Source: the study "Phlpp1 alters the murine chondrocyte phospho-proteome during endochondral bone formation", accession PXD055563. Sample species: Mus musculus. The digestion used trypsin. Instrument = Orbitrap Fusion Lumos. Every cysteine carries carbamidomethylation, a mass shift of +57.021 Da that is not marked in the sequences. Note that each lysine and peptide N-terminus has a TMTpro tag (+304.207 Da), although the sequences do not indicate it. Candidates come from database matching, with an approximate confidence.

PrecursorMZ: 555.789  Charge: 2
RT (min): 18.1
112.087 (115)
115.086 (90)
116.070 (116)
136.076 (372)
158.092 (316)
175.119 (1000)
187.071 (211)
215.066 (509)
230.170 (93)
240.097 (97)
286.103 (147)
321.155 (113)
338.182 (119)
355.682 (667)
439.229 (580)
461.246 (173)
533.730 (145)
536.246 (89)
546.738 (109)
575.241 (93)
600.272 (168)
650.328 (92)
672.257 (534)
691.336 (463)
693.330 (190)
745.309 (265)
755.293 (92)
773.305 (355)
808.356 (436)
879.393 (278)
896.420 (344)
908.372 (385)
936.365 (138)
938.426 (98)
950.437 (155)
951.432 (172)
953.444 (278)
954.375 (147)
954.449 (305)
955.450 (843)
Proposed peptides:
1. DTEGSAAR (90%)
PTMs: only the fixed ones
Formula: C38[13C]7H76N12[15N]2O18
Share of listed intensity explained: 20%
Bond coverage: 3 of 7
Protein's organism: Mus musculus
Residues whose order the peaks leave open: T2-E3, G4-A7
Matched peaks: 175.119 (y1), 461.246 (y5), 691.336 (y7), 650.328 (b3), 158.092 (y1-NH3), 112.087 (R-NH3 immonium)